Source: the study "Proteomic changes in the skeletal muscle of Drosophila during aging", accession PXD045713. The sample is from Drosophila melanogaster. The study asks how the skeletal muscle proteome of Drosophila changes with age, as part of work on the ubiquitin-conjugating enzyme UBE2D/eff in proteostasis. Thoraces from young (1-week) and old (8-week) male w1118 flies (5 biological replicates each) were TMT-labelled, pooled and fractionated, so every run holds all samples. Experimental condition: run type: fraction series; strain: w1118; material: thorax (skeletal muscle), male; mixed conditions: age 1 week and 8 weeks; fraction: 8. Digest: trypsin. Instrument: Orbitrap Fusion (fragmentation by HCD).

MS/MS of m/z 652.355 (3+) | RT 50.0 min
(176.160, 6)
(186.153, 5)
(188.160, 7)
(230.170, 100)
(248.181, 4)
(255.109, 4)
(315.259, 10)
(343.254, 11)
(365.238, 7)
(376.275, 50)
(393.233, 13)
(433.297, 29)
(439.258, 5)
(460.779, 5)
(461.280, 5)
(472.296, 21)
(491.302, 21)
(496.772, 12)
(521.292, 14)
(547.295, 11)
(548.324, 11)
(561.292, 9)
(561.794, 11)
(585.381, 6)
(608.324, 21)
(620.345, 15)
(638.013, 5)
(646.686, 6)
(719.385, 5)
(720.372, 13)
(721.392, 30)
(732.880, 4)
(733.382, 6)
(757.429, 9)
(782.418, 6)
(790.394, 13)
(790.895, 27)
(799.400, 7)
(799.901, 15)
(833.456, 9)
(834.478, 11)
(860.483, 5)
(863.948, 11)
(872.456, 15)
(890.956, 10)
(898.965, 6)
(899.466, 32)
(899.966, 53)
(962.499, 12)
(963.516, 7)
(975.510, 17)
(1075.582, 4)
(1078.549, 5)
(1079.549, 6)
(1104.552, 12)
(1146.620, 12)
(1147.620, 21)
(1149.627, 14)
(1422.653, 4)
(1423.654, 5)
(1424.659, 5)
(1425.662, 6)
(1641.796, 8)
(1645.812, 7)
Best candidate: [TMT6plex]-YQSIRDEITEDK[TMT6plex] (confidence 0.99)
Monoisotopic mass: 1954.0413 Da | Intensity explained: 46% | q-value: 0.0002 | From protein: Calcium-transporting ATPase (PMCA, Q59DP9) | Location: 544-555 | Organism: Drosophila melanogaster
Peak identities:
(176.160, 6) (unknown)
(186.153, 5) (unknown)
(188.160, 7) (unknown)
(230.170, 100) (cleaved tag)
(248.181, 4) (unknown)
(255.109, 4) (unknown)
(315.259, 10) (unknown)
(343.254, 11) (unknown)
(365.238, 7) (a1)
(376.275, 50) (y1)
(393.233, 13) (b1)
(433.297, 29) (unknown)
(439.258, 5) (b5^2)
(460.779, 5) (unknown)
(461.280, 5) (unknown)
(472.296, 21) (unknown)
(491.302, 21) (y2)
(496.772, 12) (b6^2)
(521.292, 14) (b2)
(547.295, 11) (unknown)
(548.324, 11) (unknown)
(561.292, 9) (b7^2)
(561.794, 11) (b7^2 13C)
(585.381, 6) (unknown)
(608.324, 21) (b3)
(620.345, 15) (y3)
(638.013, 5) (unknown)
(646.686, 6) (unknown)
(719.385, 5) (unknown)
(720.372, 13) (unknown)
(721.392, 30) (y4)
(732.880, 4) (b10^2)
(733.382, 6) (b10^2 13C)
(757.429, 9) (unknown)
(782.418, 6) (unknown)
(790.394, 13) (b11^2)
(790.895, 27) (unknown)
(799.400, 7) (unknown)
(799.901, 15) (unknown)
(833.456, 9) (unknown)
(834.478, 11) (y5)
(860.483, 5) (b5-17)
(863.948, 11) (unknown)
(872.456, 15) (unknown)
(890.956, 10) (unknown)
(898.965, 6) (unknown)
(899.466, 32) (unknown)
(899.966, 53) (unknown)
(962.499, 12) (unknown)
(963.516, 7) (y6)
(975.510, 17) (b6-17)
(1075.582, 4) (unknown)
(1078.549, 5) (y7)
(1079.549, 6) (y7 13C)
(1104.552, 12) (b7-17)
(1146.620, 12) (unknown)
(1147.620, 21) (unknown)
(1149.627, 14) (unknown)
(1422.653, 4) (unknown)
(1423.654, 5) (unknown)
(1424.659, 5) (unknown)
(1425.662, 6) (unknown)
(1641.796, 8) (unknown)
(1645.812, 7) (unknown)